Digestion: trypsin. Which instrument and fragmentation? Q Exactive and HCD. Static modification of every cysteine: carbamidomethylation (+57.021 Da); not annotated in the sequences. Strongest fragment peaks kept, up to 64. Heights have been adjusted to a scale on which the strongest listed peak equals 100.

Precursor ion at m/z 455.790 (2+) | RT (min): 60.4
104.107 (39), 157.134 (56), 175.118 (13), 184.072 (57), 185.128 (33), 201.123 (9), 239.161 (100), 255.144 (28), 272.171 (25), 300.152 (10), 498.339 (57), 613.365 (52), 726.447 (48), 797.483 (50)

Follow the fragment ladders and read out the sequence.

For precursor m/z 455.790 and charge 2+: neutral mass 909.565 Da.

From a start of water plus a proton (19.018), the y ions read from the C-terminal end:
y1 175.118: +156.100 = R
y2 272.171: +97.053 = P
y4 498.339: +226.168 = possibly L/I + L/I
y5 613.365: +115.026 = D
y6 726.447: +113.082 = L/I
y7 797.483: +71.036 = A
Spacing between the final y ion and MH+: 113.09 = L/I

Sequence with mass gaps: LALD[226.168 Da]PR. Each L may be isoleucine.

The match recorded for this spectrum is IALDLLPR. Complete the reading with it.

Gap 226.168 -> LL (226.168)
Peptide mass: 909.565 Da (calculated).

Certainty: secure
Annotation:
498.34 → y4
157.13 → a2
613.37 → y5
797.48 → y7
726.45 → y6
185.13 → b2
255.14 → y2-NH3
272.17 → y2
175.12 → y1
300.15 → internal ALD